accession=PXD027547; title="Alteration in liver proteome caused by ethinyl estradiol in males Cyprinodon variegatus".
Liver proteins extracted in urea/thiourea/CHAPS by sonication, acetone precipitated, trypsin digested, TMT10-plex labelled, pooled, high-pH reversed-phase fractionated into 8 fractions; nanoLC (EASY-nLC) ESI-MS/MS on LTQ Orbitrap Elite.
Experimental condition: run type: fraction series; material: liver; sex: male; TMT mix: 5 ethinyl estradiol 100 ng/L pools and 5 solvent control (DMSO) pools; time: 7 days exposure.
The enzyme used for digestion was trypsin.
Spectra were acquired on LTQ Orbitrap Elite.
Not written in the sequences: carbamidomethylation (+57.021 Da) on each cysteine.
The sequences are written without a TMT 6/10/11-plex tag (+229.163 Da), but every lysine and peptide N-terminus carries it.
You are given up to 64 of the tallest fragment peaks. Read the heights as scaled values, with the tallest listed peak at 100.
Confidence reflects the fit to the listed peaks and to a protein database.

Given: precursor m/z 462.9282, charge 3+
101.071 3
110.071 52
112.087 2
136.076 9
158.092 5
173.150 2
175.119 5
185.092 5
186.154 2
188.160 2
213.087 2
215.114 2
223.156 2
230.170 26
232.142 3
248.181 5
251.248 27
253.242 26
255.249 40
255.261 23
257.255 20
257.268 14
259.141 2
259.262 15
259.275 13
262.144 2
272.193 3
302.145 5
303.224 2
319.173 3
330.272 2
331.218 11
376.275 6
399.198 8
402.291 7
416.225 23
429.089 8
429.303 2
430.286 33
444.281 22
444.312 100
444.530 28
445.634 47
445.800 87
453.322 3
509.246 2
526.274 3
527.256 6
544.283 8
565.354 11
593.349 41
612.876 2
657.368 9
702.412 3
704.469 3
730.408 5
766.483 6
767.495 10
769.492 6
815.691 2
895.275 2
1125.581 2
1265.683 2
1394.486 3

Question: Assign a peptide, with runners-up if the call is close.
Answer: TVYHLQPSGR
Assignment confidence: confident, 99%

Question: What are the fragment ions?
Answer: 175.119 (y1), 232.142 (y2), 319.173 (y3), 416.225 (y4), 544.283 (y5), 657.368 (y6), 331.218 (b1), 430.286 (b2), 593.349 (b3), 730.408 (b4), 158.092 (y1-NH3), 215.114 (y2-NH3), 302.145 (y3-NH3), 399.198 (y4-NH3), 526.274 (y5-H2O), 527.256 (y5-NH3), 303.224 (a1), 402.291 (a2), 565.354 (a3), 702.412 (a4), 101.071 (imm. Q), 110.071 (imm. H), 112.087 (imm. R-NH3), 136.076 (imm. Y), 230.170 (cleaved tag)

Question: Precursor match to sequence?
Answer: m/z (calc) = 462.9279; error = +0.7 ppm.